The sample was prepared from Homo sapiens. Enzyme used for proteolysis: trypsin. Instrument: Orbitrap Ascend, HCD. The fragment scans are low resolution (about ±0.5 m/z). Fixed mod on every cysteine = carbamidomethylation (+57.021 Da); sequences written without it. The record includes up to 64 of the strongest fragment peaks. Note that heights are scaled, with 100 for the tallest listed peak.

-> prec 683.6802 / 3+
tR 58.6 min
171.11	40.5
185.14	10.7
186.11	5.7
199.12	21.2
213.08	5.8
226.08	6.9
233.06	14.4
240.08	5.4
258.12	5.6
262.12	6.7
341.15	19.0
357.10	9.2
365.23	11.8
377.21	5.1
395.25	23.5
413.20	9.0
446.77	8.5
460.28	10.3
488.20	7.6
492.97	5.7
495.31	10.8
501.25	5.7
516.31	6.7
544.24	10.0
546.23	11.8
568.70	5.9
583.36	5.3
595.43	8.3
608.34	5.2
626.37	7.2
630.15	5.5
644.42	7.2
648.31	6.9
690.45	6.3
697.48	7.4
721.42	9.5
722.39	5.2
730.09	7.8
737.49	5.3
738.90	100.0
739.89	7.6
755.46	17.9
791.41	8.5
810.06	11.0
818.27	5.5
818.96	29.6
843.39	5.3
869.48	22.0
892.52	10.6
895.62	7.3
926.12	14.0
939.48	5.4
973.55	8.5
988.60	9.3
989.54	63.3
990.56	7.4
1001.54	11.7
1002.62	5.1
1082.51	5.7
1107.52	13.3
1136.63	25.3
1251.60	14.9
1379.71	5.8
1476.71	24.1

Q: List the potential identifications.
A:
* VVITCPQDFPHCSIPLR(+10) [0.99]

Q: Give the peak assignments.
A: 185.14 y1 | 395.25 y3 | 595.43 y5 | 755.46 y6 | 892.52 y7 | 446.77 y7^2 | 989.54 y8 | 495.31 y8^2 | 1136.63 y9 | 568.70 y9^2 | 1251.60 y10 | 626.37 y10^2 | 1379.71 y11 | 690.45 y11^2 | 1476.71 y12 | 738.90 y12^2 | 492.97 y12^3 | 546.23 y13^3 | 869.48 y14^2 | 926.12 y15^2 | 199.12 b2 | 413.20 b4 | 648.31 b11^2 | 377.21 y3-18 | 737.49 y6-18 | 810.06 y13-18^2 | 171.11 a2 | 818.96 y13^2 or b14-18^2 | 990.56 y8 M+1

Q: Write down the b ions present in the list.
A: b2, b4 and b11.